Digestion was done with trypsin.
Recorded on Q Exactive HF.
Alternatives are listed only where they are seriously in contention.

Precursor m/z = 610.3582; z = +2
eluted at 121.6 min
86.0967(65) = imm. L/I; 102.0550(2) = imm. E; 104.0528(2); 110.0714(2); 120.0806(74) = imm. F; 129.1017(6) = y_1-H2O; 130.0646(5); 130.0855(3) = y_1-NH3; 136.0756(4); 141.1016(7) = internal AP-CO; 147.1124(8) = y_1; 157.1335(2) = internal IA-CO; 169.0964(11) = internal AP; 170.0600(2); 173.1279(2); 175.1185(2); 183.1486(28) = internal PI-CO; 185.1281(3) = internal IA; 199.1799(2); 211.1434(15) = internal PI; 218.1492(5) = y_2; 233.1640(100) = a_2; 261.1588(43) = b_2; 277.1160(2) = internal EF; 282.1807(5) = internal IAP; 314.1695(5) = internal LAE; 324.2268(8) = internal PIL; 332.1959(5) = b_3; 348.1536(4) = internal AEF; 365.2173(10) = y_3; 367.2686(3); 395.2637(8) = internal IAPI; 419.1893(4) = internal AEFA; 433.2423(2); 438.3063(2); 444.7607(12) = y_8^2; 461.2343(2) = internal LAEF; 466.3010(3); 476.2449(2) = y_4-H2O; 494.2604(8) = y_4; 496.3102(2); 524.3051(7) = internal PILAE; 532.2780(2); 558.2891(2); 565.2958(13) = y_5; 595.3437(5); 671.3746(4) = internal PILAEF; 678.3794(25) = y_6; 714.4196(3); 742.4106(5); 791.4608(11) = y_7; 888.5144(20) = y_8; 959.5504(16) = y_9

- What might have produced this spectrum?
  FIAPILAEFAK (99%)